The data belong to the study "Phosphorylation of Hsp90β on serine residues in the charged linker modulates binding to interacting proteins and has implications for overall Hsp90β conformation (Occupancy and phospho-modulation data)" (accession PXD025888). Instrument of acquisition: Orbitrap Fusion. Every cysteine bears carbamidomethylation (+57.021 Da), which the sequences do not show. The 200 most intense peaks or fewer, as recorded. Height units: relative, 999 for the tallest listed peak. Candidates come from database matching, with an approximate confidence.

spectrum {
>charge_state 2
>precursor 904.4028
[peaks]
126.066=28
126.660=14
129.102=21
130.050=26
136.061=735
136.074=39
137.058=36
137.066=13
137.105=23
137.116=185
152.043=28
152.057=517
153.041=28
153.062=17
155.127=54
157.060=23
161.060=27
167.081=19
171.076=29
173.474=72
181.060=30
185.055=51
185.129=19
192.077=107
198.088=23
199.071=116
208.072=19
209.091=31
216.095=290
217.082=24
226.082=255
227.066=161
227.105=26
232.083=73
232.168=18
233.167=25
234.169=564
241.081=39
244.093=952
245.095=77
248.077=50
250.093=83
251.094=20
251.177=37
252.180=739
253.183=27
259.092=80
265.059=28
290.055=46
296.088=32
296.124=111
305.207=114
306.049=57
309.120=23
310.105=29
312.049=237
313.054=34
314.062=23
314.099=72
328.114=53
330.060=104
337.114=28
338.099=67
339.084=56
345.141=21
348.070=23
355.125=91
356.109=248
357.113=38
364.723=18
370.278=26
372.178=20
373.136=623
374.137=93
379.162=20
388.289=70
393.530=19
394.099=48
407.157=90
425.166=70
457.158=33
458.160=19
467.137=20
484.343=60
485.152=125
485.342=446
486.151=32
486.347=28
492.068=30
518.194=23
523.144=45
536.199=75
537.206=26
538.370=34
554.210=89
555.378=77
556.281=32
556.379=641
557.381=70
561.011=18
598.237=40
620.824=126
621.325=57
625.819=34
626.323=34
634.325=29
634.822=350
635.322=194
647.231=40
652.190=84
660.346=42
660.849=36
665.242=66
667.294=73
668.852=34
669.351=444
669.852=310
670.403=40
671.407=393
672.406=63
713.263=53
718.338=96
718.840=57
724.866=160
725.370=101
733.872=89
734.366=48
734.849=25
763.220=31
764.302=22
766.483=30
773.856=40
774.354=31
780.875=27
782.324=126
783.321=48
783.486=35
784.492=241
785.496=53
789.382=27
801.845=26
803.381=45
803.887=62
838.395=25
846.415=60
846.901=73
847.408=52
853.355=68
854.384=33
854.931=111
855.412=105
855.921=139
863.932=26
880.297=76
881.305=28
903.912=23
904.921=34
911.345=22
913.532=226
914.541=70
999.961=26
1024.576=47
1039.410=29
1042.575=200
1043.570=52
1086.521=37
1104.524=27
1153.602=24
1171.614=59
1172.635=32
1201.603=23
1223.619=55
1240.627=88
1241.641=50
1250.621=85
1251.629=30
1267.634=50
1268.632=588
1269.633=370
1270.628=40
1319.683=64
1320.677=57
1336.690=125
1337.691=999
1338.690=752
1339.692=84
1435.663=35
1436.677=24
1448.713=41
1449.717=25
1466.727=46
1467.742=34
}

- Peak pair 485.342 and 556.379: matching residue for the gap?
  The gap amounts to 71.037; the matching residue is alanine (A) at residue mass 71.037.

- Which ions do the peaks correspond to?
  155.13 y(1) +K[+8.0142] | 252.18 y(2) +P | 388.29 y(3) +K[+8.0142] | 485.34 y(4) +P | 556.38 y(5) +A | 671.41 y(6) +D | 784.49 y(7) +I | 913.53 y(8) +E | 1042.58 y(9) +E | 1171.61 y(10) +E | 1435.66 y(12) +PS[+79.9663] | 718.34 y(12)^2 | 244.09 b(2) +NE | 373.14 b(3) +E | 137.12 y(1)-H2O | 234.17 y(2)-H2O | 370.28 y(3)-H2O | 766.48 y(7)-H2O | 1153.60 y(10)-H2O | 620.82 y(11)-H3PO4^2 | 1337.69 y(12)-H3PO4 | 669.35 y(12)-H3PO4^2 | 1466.73 y(13)-H3PO4 | 733.87 y(13)-H3PO4^2 | 773.86 y(13)-H2O^2 | 226.08 b(2)-H2O | 227.07 b(2)-NH3 | 355.13 b(3)-H2O | 356.11 b(3)-NH3 | 216.10 a(2) | 345.14 a(3) | 855.41 p-H3PO4^2 | 209.09 EP-H2O internal | 227.11 EP internal | 241.08 EE-H2O internal | 259.09 EE internal | 265.06 PS[+79.9663] internal | 305.21 APK[+8.0142] internal | 372.18 EEI internal | 394.10 EPS[+79.9663] internal | 523.14 EEPS[+79.9663] internal | 652.19 PS[+79.9663]EEE internal | 245.10 b(2) M+1 | 253.18 y(2) M+1 | 357.11 b(3)-NH3 M+1 | 374.14 b(3) M+1 | 486.35 y(4) M+1 | 557.38 y(5) M+1 | 621.33 y(11)-H3PO4^2 M+1 | 669.85 y(12)-H3PO4^2 M+1 | 672.41 y(6) M+1 | 718.84 y(12)^2 M+1 | 734.37 y(13)-H3PO4^2 M+1 | 774.35 y(13)-H2O^2 M+1 | 785.50 y(7) M+1 | 855.92 p-H3PO4^2 M+1 | 914.54 y(8) M+1 | 1043.57 y(9) M+1 | 1172.64 y(10) M+1 | 1338.69 y(12)-H3PO4 M+1 | 1339.69 y(12)-H3PO4 M+2 | 1436.68 y(12) M+1 | 1467.74 y(13)-H3PO4 M+1

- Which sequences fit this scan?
  NEEPS[+79.9663]EEEIDAPK[+8.0142]PK[+8.0142]
ID confidence: 0.99

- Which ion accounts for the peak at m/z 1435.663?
  m/z 1435.663, ion y(12), the last 12 residues (PSEEEIDAPKPK), charge 1+.

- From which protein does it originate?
  Nucleolar RNA helicase 2 (DDX21, Q9NR30), residues 117 to 131.

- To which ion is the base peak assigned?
  Identity of m/z 1337.691: y(12)-H3PO4 - the last 12 residues (PSEEEIDAPKPK), charge 1+ after loss of phosphoric acid.

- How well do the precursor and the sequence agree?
  The error is +0.8 ppm, given a calculated m/z of 904.4021.